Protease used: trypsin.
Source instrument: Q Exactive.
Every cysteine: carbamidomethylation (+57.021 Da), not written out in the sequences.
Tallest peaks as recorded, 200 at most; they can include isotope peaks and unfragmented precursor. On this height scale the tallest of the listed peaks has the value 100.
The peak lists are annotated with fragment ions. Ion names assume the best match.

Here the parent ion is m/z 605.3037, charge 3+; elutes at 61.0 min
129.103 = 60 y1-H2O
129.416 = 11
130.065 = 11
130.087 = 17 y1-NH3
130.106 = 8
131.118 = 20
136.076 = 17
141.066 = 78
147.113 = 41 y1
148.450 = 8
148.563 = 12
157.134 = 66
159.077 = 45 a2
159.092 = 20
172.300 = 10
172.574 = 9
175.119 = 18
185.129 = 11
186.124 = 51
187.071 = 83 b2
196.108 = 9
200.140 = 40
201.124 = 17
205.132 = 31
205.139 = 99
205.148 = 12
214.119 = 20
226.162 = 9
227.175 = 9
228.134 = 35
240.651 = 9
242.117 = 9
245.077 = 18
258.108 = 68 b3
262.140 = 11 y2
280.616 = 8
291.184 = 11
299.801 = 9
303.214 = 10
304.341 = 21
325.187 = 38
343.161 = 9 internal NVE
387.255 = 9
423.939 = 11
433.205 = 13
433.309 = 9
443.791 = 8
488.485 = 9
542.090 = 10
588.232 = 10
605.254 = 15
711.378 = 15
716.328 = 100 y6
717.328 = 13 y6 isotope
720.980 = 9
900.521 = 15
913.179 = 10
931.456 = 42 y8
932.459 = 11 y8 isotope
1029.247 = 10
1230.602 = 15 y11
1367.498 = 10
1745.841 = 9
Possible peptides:
  ADAINVEGLSKPPEMDK (confident)
Modified residues: none
Calculated monoisotopic mass: 1812.8928 Da
Backbone bonds with an ion: 7 of 16
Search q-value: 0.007
Observed mass: 1812.889 Da